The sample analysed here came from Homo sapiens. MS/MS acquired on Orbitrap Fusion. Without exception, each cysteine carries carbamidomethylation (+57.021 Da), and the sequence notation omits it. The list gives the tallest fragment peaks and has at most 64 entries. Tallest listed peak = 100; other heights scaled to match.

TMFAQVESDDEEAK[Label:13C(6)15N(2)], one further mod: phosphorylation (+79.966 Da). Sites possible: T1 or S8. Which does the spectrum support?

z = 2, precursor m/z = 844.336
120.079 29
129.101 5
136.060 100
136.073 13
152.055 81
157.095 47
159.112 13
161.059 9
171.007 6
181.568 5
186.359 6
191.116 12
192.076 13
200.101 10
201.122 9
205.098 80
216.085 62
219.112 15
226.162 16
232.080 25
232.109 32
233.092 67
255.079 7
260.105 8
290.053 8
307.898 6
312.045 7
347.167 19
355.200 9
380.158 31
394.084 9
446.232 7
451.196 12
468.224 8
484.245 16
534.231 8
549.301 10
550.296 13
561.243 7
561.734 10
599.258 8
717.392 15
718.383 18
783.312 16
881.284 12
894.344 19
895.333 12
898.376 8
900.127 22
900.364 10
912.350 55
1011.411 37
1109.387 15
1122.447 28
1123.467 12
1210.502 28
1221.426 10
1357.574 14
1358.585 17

Modification site S8, peptide TMFAQVES[Phospho]DDEEAK[Label:13C(6)15N(2)]. There is a fit between b(2) at 233.092, b(3) at 380.158 and y(9) at 1109.387 and S8, and none between b(2) at 233.092, b(3) at 380.158 and y(9) at 1109.387 and T1.

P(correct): 99%
Peak identities: 120.079 immonium F, 205.098 a(2), 226.162 y(2), 233.092 b(2), 347.167 internal FAQ, 355.200 y(3), 380.158 b(3), 446.232 internal FAQV, 451.196 b(4), 484.245 y(4), 561.243 b(5)-H2O, 599.258 y(5), 783.312 y(7)-H3PO4, 881.284 y(7), 912.350 y(8)-H3PO4, 1011.411 y(9)-H3PO4, 1109.387 y(9), 1210.502 y(11)-H3PO4, 1357.574 y(12)-H3PO4, 1358.585 y(12)-H3PO4 M+1